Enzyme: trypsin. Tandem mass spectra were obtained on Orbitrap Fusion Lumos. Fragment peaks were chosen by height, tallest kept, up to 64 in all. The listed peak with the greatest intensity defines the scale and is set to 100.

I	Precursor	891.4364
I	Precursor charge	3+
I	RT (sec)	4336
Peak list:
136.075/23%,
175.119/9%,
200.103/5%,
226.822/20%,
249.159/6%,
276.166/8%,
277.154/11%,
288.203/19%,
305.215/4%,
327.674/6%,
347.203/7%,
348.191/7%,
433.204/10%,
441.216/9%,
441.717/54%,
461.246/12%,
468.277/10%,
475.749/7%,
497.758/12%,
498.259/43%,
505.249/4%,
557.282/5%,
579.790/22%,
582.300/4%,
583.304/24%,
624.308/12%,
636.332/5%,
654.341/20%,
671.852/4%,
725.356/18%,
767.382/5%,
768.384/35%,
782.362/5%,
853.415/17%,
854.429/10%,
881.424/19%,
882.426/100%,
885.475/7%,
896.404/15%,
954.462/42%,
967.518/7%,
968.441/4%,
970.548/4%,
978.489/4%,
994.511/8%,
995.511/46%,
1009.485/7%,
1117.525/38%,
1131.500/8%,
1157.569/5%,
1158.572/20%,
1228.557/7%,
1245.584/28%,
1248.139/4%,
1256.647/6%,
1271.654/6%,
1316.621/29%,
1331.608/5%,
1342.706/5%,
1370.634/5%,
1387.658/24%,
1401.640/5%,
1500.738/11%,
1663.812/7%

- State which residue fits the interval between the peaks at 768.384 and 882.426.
  Delta = 114.042; match: asparagine (N) (residue mass 114.043).

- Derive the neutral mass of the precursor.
  2671.287 Da, found by subtracting 1.00728 from the m/z and multiplying the difference by 3.

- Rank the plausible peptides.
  {"[+304.2071]-YDANNIYLATMYSETRNMTP": 0.90}

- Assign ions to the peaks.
  136.075 immonium Y; 305.215 intact tag; 348.191 int YLA; 468.277 b1; 583.304 b2; 636.332 b3-H2O; 654.341 b3; 768.384 b4; 854.429 a5; 882.426 b5; 967.518 a6; 978.489 b6-NH3; 995.511 b6; 1158.572 b7; 1271.654 b8; 1342.706 b9